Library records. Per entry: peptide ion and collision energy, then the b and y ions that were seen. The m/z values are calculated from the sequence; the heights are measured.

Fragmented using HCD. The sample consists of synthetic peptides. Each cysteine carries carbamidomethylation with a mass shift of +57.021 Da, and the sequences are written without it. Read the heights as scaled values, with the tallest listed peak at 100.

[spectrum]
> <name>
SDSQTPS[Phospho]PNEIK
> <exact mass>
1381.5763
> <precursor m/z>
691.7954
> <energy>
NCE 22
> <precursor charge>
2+
Product m/z|norm. int.|Ion
147.11|11|y(1)+
203.07|8|b(2)+
260.20|11|y(2)+
290.10|3|b(3)+
389.24|2|y(3)+
418.16|12|b(4)+
432.70|3|y(7)++
519.20|57|b(5)+
547.25|8|y(9)++
590.77|23|y(10)++
600.34|8|y(5)+
864.39|100|y(7)+
965.43|35|y(8)+
1123.39|4|b(10)+
1180.52|3|y(10)+
1236.48|5|b(11)+

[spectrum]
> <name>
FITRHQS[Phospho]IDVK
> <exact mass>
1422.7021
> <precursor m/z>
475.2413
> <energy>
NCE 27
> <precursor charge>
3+
Product m/z|norm. int.|Ion
147.11|33|y(1)+
246.18|100|y(2)+
261.16|13|b(2)+
328.19|4|b(5)++
361.21|5|y(3)+
385.18|2|y(6)++
392.22|10|b(6)++
474.29|4|y(4)+
518.31|6|b(4)+
582.28|57|y(9)++
638.82|16|y(10)++
641.29|3|y(5)+
655.37|15|b(5)+
783.43|3|b(6)+

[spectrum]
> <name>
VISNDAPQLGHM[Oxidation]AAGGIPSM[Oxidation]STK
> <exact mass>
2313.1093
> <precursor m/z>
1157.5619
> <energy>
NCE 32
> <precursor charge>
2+
Product m/z|norm. int.|Ion
147.11|2|y(1)+
213.16|8|b(2)+
248.16|5|y(2)+
335.19|11|y(3)+
482.23|6|y(4)+
529.26|6|b(5)+
600.30|8|b(6)+
666.31|100|y(6)+
697.35|4|b(7)+
779.40|4|y(7)+
825.41|4|b(8)+
836.42|4|y(8)+
857.92|25|y(17)++
893.44|24|y(9)+
938.49|6|b(9)+
964.48|6|y(10)+
1035.51|9|y(11)+
1051.49|7|y(21)++
1108.03|3|y(22)++
1132.57|10|b(11)+
1182.55|5|y(12)+
1319.61|4|y(13)+
1350.65|3|b(13)+
1376.63|11|y(14)+
1421.68|8|b(14)+
1489.71|4|y(15)+
1535.73|5|b(16)+
1648.81|18|b(17)+
1714.83|6|y(17)+

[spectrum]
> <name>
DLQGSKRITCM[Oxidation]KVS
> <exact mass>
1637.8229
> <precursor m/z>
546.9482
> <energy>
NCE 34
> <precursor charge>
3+
Product m/z|norm. int.|Ion
106.05|26|y(1)+
205.12|23|y(2)+
229.12|61|b(2)+
333.21|7|y(3)+
357.18|14|b(3)+
393.22|4|b(7)++
480.25|5|y(4)+
505.76|4|y(8)++
569.81|5|y(9)++
580.30|21|b(10)++
613.32|23|y(10)++
641.83|100|y(11)++
705.86|70|y(12)++
717.86|56|b(12)++
767.40|7|b(13)++

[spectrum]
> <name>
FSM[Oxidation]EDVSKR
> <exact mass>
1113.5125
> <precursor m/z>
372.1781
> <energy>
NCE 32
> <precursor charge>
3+
Product m/z|norm. int.|Ion
175.12|48|y(1)+
195.63|5|y(3)++
235.11|5|b(2)+
245.16|10|y(4)++
302.67|6|y(5)++
303.21|15|y(2)+
367.20|9|y(6)++
382.14|2|b(3)+
390.25|82|y(3)+
440.71|18|y(7)++
484.23|23|y(8)++
489.31|63|y(4)+
511.19|2|b(4)+
604.34|69|y(5)+
626.21|2|b(5)+
733.38|100|y(6)+

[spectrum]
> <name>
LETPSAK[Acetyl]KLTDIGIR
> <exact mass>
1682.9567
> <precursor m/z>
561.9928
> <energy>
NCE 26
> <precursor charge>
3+
Product m/z|norm. int.|Ion
175.12|1|y(1)+
243.13|35|b(2)+
344.18|10|b(3)+
345.22|3|y(3)+
458.31|12|y(4)+
543.34|2|y(9)++
556.32|9|b(10)++
573.34|4|y(5)+
578.86|4|y(10)++
622.37|12|y(11)++
670.90|99|y(12)++
674.38|6|y(6)+
721.42|100|y(13)++
785.94|19|y(14)++
787.47|6|y(7)+
915.56|4|y(8)+
1085.67|1|y(9)+

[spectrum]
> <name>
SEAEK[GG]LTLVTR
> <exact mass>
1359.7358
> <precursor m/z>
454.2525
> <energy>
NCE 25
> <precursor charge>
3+
Product m/z|norm. int.|Ion
175.12|12|y(1)+
217.08|73|b(2)+
244.66|6|y(4)++
276.17|25|y(2)+
288.12|10|b(3)+
295.19|7|y(5)++
375.24|88|y(3)+
417.16|8|b(4)+
437.22|14|b(7)++
472.80|16|y(7)++
488.32|100|y(4)+
537.32|8|y(8)++
572.84|65|y(9)++
589.37|92|y(5)+
659.30|17|b(5)+
702.45|28|y(6)+
772.38|19|b(6)+
873.43|15|b(7)+

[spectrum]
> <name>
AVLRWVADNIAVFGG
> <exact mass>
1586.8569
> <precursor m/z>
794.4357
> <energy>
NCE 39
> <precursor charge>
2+
Product m/z|norm. int.|Ion
133.06|5|y(2)+
171.11|11|b(2)+
280.13|24|y(3)+
284.20|3|b(3)+
440.30|9|b(4)+
456.26|2|b(8)++
513.28|12|b(9)++
569.82|9|b(10)++
626.38|7|b(5)+
725.45|16|b(6)+
796.48|10|b(7)+
911.51|55|b(8)+
1025.55|100|b(9)+
1138.64|9|b(10)+
1209.67|35|b(11)+
1308.74|9|b(12)+